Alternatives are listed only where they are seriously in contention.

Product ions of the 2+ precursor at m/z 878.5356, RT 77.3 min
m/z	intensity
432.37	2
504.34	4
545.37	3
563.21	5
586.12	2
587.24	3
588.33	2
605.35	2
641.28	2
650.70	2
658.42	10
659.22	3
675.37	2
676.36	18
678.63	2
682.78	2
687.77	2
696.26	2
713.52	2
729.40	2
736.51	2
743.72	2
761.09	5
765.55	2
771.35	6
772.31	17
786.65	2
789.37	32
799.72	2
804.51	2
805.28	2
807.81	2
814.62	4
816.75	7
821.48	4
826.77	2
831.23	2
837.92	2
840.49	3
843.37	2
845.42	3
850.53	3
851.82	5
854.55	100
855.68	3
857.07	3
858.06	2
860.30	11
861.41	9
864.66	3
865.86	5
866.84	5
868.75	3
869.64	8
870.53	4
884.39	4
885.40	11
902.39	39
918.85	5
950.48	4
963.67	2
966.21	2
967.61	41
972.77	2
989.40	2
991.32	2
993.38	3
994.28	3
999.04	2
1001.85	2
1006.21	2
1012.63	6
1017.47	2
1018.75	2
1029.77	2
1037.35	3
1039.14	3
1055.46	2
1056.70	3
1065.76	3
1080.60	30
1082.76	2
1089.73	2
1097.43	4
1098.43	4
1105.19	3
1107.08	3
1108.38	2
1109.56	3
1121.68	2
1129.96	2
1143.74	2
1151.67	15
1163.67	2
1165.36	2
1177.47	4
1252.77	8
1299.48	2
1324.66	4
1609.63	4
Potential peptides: {"LINYTALIPVLIDAVK": "99%"}
Formula: C84H142N18O22
Intensity explained: 58%
Bonds covered: 8 of 15
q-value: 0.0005
Order taken from the database: L1-Y4, P9-V10, D13-K16
Explained peaks: 854.55 y8, 967.61 y9, 902.39 b8, 789.37 b7, 1080.60 y10 or b10-H2O, 676.36 b6, 772.31 b7-NH3, 1151.67 y11, 885.40 b8-NH3, 658.42 y6, 1252.77 y12, 771.35 b7-H2O, 504.34 b4, 587.24 b5-H2O, 855.68 y8 M+1, 545.37 y5, 432.37 y4, 605.35 b5

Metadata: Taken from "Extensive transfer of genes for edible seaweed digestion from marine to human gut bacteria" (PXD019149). Organism of origin: Bacteroides thetaiotaomicron. Cells harvested in mid-exponential phase; soluble proteome by sonication, then SDS-PAGE with 10 gel slices and trypsin digestion; nano-UPLC C18 reversed-phase on LTQ-Orbitrap. Sample conditions: strain: 3731. Protease used: trypsin. Fragmentation was carried out by CID, with LTQ Orbitrap Classic as the instrument. Low-resolution MS/MS; allow 0.5 m/z on fragment masses.